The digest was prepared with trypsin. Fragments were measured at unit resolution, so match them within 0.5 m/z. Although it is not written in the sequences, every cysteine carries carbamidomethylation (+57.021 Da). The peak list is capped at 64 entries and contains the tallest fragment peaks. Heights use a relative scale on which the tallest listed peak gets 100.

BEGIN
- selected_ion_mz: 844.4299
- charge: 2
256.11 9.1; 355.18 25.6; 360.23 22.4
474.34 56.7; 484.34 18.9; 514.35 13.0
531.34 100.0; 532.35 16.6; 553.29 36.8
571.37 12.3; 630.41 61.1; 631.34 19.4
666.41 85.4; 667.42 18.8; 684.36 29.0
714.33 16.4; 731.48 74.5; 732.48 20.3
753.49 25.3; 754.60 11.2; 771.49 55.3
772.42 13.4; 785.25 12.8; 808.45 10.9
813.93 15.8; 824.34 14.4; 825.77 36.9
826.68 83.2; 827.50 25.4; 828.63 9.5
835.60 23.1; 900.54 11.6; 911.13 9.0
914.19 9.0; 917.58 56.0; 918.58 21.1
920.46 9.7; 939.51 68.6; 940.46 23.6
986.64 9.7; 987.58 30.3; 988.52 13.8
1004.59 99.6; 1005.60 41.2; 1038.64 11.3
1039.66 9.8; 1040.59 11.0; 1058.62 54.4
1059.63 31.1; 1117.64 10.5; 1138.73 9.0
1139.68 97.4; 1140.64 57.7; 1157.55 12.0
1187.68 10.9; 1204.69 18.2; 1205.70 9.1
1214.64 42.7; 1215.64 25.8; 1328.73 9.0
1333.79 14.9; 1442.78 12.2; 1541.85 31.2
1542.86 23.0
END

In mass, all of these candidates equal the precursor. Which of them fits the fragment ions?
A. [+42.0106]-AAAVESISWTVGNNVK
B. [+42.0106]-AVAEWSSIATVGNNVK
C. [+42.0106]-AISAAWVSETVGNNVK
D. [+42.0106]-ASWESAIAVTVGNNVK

Final answer: A, [+42.0106]-AAAVESISWTVGNNVK. A count of matched b and y ions gives 23 for A, 11 for B, 12 for C and 11 for D.

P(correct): 0.99
Fragment annotation: y5 (531.34); y9 (1004.59); b11-H2O (1139.68); b7-H2O (666.41); y7 (731.48); b9-H2O (939.51); y6 (630.41); b11-H2O isotope (1140.64); y4 (474.34); y8 (917.58); b8 (771.49); b10 (1058.62); b12 (1214.64); y9 isotope (1005.60); b6-H2O (553.29); b15 (1541.85); b10 isotope (1059.63); y9-NH3 (987.58); b7 (684.36); b12 isotope (1215.64); b4 (355.18); b8-H2O (753.49); b9-H2O isotope (940.46); prec-H2O++ (835.60); b15 isotope (1542.86); y3 (360.23); y8 isotope (918.58); y7 isotope (732.48); y6 isotope (631.34); b5 (484.34); b7-H2O isotope (667.42); y11 (1204.69); y5 isotope (532.35); y12 (1333.79); y9-NH3 isotope (988.52); b8 isotope (772.42); y5-NH3 (514.35); b6 (571.37); b14 (1442.78); b11 (1157.55); y8-NH3 (900.54); b8-H2O isotope (754.60); b10-H2O (1040.59); y11-NH3 (1187.68); y10 (1117.64); y9-H2O (986.64); y11 isotope (1205.70); b3 (256.11); b13 (1328.73)